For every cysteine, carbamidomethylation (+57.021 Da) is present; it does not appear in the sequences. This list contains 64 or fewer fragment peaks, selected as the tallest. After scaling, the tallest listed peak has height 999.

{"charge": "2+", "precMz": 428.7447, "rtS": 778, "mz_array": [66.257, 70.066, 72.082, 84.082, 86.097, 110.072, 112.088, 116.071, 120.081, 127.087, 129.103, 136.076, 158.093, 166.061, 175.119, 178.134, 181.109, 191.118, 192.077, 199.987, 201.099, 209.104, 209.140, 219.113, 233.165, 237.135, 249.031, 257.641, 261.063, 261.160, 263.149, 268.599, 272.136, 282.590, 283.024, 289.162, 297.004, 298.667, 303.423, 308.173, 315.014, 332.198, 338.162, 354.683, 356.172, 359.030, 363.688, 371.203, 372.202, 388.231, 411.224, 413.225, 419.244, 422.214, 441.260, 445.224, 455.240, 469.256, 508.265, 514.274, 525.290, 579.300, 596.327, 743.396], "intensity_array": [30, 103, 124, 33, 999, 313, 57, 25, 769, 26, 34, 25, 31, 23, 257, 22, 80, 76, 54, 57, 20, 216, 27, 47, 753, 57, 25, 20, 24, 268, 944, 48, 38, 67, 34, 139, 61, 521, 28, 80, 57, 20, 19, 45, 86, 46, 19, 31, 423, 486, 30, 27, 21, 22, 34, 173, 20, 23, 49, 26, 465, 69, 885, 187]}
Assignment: LFAHVNR (very strong)
Mods: none
Elemental formula: C39H61N13O9
Calculated monoisotopic mass: 855.4715 Da
Precursor error: +3.9 ppm
Cleavages seen: 6 of 6
Source protein: Multidrug efflux system protein (acrB, A0A0S4KMK0)
Position in protein: 723-729
Order not fixed by the main ion series: none
Assignments:
72.082: V immonium
86.097: L/I immonium
110.072: H immonium
112.088: R-NH3 immonium
120.081: F immonium
158.093: y1-NH3
175.119: y1
181.109: AH-CO internal
191.118: FA-CO internal
209.104: AH internal
209.140: HV-CO internal
219.113: FA internal
233.165: a2
237.135: HV internal
261.160: b2
263.149: y4++
272.136: y2-NH3
289.162: y2
298.667: y5++
308.173: AHV internal
332.198: b3
356.172: FAH internal
363.688: y6-NH3++
371.203: y3-NH3
372.202: y6++
388.231: y3
422.214: AHVN internal
441.260: a4
455.240: FAHV internal
469.256: b4
508.265: y4-NH3
525.290: y4
579.300: y5-NH3
596.327: y5
743.396: y6

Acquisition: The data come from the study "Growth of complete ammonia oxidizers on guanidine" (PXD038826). Sampled organism(s): Candidatus Nitrospira inopinata. Proteolysis was carried out with trypsin. Acquisition: HCD on Q Exactive HF.